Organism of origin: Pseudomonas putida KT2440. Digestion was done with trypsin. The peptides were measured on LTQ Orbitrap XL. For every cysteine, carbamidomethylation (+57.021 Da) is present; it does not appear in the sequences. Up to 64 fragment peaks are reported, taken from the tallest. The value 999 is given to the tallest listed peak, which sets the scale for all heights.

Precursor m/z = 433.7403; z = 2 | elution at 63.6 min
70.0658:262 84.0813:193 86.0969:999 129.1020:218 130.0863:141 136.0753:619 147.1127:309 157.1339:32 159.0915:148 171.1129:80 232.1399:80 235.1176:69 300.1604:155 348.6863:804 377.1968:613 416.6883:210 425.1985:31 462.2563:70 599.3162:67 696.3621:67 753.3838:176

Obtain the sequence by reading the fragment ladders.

The precursor, m/z 433.7403 with charge state 2+, has neutral mass 865.466 Da.

y-ion ladder, read starting at the C-terminus, from H2O plus a proton (19.018):
y1 147.1127: +128.0949 = K
y(n) 462.2563: +315.1436 = a gap, left open
y(n) 599.3162: +137.0599 = H
y(n) 696.3621: +97.0459 = P
y(n) 753.3838: +57.0217 = G
From: last y ion; to: whole peptide (MH+); difference: 113.09 = L/I

These steps get as far as LGPH[315.1436 Da]K, leaving the gaps open. Each L may be isoleucine.

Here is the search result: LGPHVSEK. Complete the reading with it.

The gap of 315.1436 is VSE, calculated 315.143.
Its calculated mass is 865.466 Da, and the precursor gives 865.466.

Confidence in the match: 99%
Interpreted peaks:
mz,ion
147.1127,y1
462.2563,y4
599.3162,y5
300.1604,y5²⁺
696.3621,y6
348.6863,y6²⁺
753.3838,y7
377.1968,y7²⁺
171.1129,b2
129.1020,y1-H2O
130.0863,y1-NH3
235.1176,internal PH
70.0658,P immonium
84.0813,K-NH3 immonium
86.0969,L/I immonium